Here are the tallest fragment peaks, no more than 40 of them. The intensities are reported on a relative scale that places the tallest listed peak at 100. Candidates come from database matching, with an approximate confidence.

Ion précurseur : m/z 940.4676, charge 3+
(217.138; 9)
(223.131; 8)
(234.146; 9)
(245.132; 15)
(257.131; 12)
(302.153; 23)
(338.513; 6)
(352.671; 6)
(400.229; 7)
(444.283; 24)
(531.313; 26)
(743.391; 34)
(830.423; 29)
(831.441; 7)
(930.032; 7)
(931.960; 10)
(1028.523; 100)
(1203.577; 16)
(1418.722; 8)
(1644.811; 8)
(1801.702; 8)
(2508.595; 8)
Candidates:
1. VAMLM(+15.99)LEDTRIELMEPTSPDSPISK (low)
2. VAMLMLEDTRIELM(+15.99)EPTSPDSPISK (very low)
Localization is not certain.
Protein match: Methylmalonyl-CoA epimerase (NVIE_028610, A0A060HPR9); Location: 41-65; Organism: Nitrososphaera viennensis
Fragment ions for the leading candidate: 217.138 int. ML-CO; 234.146 y2; 245.132 int. ML; 302.153 b3; 444.283 y4; 531.313 y5; 743.391 y7; 830.423 y8; 1028.523 y10; 1644.811 b14-H2O

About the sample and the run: Species of origin: Nitrososphaera viennensis EN76. The sample: strain: EN76; material: cells; treatment: copper limitation (TETA chelator); time: 13 days; extract: TRIzol protein extract. enzyme=trypsin. These spectra were measured on Q Exactive Plus. Where isotope peaks gave a fragment's charge, it was converted to its singly charged m/z.